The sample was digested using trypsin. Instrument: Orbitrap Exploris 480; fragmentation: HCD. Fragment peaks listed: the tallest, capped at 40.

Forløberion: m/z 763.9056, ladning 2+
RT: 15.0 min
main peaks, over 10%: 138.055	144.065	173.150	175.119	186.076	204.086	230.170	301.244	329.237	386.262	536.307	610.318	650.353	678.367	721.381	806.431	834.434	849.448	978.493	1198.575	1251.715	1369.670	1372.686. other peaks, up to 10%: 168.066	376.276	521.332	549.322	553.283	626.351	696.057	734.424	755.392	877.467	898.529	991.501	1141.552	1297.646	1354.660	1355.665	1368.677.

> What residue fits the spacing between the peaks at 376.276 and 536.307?
The match is cysteine (C) with carbamidomethylation: gap 160.031, residue mass 160.031.

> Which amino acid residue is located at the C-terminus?
K, lysine.

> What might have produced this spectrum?
(tmt)-VGYEQANC(cam)K(tmt) (confidence 0.99)

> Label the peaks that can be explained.
intact tag	230.170
y8	1198.575
b4	678.367
y3	650.353
a1	301.244
b1	329.237
b5	806.431
y5	849.448
y4	721.381
b2	386.262
y2	536.307
y6	978.493
y1	376.276
p-NH3++	755.392
b3	549.322
b6	877.467
a3	521.332
b7	991.501
y7	1141.552